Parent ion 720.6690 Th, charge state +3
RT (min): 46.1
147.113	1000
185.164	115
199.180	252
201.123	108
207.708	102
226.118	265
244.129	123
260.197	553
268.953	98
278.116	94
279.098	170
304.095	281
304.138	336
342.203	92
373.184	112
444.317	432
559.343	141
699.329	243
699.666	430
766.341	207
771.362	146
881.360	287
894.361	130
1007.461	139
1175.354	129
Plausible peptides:
1) (-17.03)-QTYDKFDTNM(+15.99)RSDDALLK, 0.90
Molecular formula: C92H142N24O34S
Precursor error: +0.5 ppm
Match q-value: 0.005
Fragment ions:
  147.11 y1
  260.20 y2
  444.32 y4
  559.34 y5
  771.36 y13^2
  766.34 b6
  881.36 b7
  894.36 b15^2
  699.33 p-CH4SO^3
  244.13 int. DK
  279.10 int. YD
  699.67 p-CH4SO^3 isotope

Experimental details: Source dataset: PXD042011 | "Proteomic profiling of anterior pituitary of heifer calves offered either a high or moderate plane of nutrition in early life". Organism of origin: Bos taurus. The study asks how an enhanced plane of nutrition in early life affects the anterior pituitary proteome of heifer calves. Calves were fed a high or moderate plane of nutrition from 3 to 21 weeks of age. Anterior pituitary tissue was then harvested for label-free proteomics. Digestion: trypsin. Instrument: Q Exactive HF (fragmentation by HCD).